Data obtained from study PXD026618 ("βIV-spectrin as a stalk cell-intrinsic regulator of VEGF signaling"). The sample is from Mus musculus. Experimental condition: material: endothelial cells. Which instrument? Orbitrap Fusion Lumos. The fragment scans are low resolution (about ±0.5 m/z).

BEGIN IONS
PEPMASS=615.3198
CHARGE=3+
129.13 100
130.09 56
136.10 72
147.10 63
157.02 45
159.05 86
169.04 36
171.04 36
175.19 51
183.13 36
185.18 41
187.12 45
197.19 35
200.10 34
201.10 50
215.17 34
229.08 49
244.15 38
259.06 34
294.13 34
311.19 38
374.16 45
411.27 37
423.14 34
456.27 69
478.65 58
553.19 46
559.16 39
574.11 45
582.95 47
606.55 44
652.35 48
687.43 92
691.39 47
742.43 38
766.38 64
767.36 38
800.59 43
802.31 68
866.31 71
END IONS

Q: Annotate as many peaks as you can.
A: y1 +K at 147.10, y2 +M(ox) at 294.13, y3 +E at 423.14, y7 at 866.31, b4 at 456.27, b6 +PV at 652.35, b7 +N at 766.38, b11(2+) at 582.95, b7 isotope at 767.36

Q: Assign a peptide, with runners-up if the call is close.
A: KEVVPVNVLDAQEEM(ox)K 99%

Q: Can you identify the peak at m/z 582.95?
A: m/z 582.95, ion b11(2+), the first 11 residues (KEVVPVNVLDA), charge 2+.

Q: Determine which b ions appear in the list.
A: b4, b6, b7 and b11.

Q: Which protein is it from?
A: Bifunctional glutamate/proline--tRNA ligase (Eprs1, Q8CGC7), residues 513 to 528.